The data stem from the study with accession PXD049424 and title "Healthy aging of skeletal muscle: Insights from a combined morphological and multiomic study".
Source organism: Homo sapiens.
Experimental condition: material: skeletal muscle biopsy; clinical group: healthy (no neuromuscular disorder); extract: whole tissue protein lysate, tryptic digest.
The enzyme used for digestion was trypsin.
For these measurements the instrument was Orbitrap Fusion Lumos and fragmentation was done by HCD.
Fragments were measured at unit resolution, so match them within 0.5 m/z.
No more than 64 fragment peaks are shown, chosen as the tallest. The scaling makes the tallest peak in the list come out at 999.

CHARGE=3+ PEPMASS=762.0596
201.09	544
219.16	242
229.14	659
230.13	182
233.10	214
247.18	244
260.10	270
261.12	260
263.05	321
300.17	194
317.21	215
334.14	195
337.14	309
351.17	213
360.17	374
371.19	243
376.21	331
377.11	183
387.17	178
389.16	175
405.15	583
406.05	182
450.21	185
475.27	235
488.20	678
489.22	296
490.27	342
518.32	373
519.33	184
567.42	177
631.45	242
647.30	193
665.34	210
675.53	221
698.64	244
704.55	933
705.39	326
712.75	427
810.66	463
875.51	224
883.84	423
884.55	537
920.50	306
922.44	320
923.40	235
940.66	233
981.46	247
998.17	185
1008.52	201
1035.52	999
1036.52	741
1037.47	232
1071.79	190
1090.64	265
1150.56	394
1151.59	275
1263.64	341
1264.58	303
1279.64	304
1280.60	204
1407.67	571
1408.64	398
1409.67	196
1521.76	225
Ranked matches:
1. AAFDIFVLGAEDGCISTKELGK	99%
Modified residues: none; Intensity explained: 44%; Bond coverage: 12 of 21; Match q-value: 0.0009; From protein: Troponin C, slow skeletal and cardiac muscles (TNNC1, P63316); Measured neutral mass: 2283.157 Da; Residues whose order the peaks leave open: V7-L8, G9-A10, G13-C14, I15-S16, T17-E19, L20-K22
Ion assignments:
201.09	544 ?
219.16	242 ?
229.14	659 ?
230.13	182 ?
233.10	214 ?
247.18	244 ?
260.10	270 ?
261.12	260 ?
263.05	321 ?
300.17	194 y3-NH3
317.21	215 y3
334.14	195 ?
337.14	309 ?
351.17	213 ?
360.17	374 ?
371.19	243 ?
376.21	331 ?
377.11	183 ?
387.17	178 b4-H2O
389.16	175 ?
405.15	583 b4
406.05	182 b4 isotope
450.21	185 ?
475.27	235 ?
488.20	678 ?
489.22	296 ?
490.27	342 ?
518.32	373 b5 or y10++
519.33	184 ?
567.42	177 ?
631.45	242 y12-H2O++
647.30	193 b6-H2O
665.34	210 b6
675.53	221 y6
698.64	244 ?
704.55	933 y14++
705.39	326 ?
712.75	427 ?
810.66	463 y16++
875.51	224 y8
883.84	423 y17++
884.55	537 ?
920.50	306 ?
922.44	320 ?
923.40	235 ?
940.66	233 y18++
981.46	247 ?
998.17	185 y19++
1008.52	201 ?
1035.52	999 y10
1036.52	741 y10 isotope
1037.47	232 ?
1071.79	190 y20++
1090.64	265 ?
1150.56	394 y11
1151.59	275 y11 isotope
1263.64	341 ?
1264.58	303 ?
1279.64	304 y12
1280.60	204 y12 isotope
1407.67	571 y14
1408.64	398 y14 isotope
1409.67	196 ?
1521.76	225 ?